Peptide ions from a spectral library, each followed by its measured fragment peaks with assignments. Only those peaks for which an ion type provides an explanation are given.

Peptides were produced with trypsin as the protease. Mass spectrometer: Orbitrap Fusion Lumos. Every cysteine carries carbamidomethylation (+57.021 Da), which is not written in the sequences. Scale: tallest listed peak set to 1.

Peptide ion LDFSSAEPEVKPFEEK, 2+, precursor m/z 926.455
120.081|0.42 [immonium F]
129.102|0.09 [y1-H2O]
130.085|0.03 [y1-NH3]
147.112|0.04 [y1]
159.076|0.03 [int(SA)]
199.107|0.02 [int(EP-CO)]
201.086|0.04 [int(AE)]
201.122|0.07 [a2]
207.113|0.03 [int(FS-CO)]
217.132|0.03 [int(PF-CO)]
227.103|0.15 [int(EP)]
228.097|0.07 [int(SSA-H2O)]
228.170|0.06 [int(VK)]
229.118|0.19 [b2]
235.108|0.12 [int(FS)]
245.127|0.05 [int(PF)]
246.108|0.02 [int(SSA)]
258.144|0.07 [y2-H2O]
263.102|0.07 [int(DF)]
276.154|0.07 [y2]
288.119|0.03 [int(SAE)]
304.128|0.06 [int(FSS-H2O)]
322.138|0.04 [int(FSS)]
326.171|0.19 [int(PEV)]
332.123|0.06 [int(DFS-H2O)]
350.137|0.03 [int(DFS)]
374.171|0.09 [int(PFE)]
376.185|0.07 [b3]
387.185|0.09 [y3-H2O]
405.196|0.03 [y3]
454.265|0.11 [int(PEVK)]
503.209|0.10 [int(PFEE)]
603.280|0.03 [b6-H2O]
631.308|0.06 [y5-H2O]
649.317|0.98 [y5]
759.402|0.04 [y6-H2O]
777.413|0.24 [y6]
876.471|0.14 [y7]
1085.547|0.03 [y9-NH3]
1102.575|1.00 [y9]
1231.620|0.11 [y10]
1302.656|0.09 [y11]
1389.695|0.04 [y12]
Certainty: 99%

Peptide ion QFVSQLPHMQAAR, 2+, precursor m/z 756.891
120.080|0.06 [immonium F]
175.118|0.08 [y1]
216.097|0.07 [int(SQ)]
248.139|0.15 [a2]
258.124|0.08 [b2-H2O]
276.134|0.12 [b2]
357.184|0.08 [y6²⁺]
375.199|0.09 [b3]
405.707|0.08 [y7²⁺]
576.289|0.08 [y5]
713.351|0.06 [y6]
747.884|0.07 [parent-H2O²⁺]
810.404|1.00 [y7]
923.489|0.13 [y8]
1051.540|0.08 [y9]
1138.576|0.50 [y10]
1237.654|0.26 [y11]
Certainty: 99%

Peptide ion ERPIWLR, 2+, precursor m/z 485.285
158.092|0.05 [y1-NH3]
159.092|0.01 [immonium W]
175.119|0.10 [y1]
269.124|0.11 [b2-NH3]
286.151|0.07 [b2]
288.203|0.01 [y2]
412.251|0.02 [y6-NH3²⁺]
474.280|0.03 [y3]
496.287|0.03 [b4]
587.368|0.02 [y4]
654.374|0.02 [a5]
682.369|0.05 [b5]
684.418|0.33 [y5]
767.452|0.05 [a6]
795.450|0.04 [b6]
840.518|0.20 [y6]
969.560|1.00 [parent]
Certainty: 99%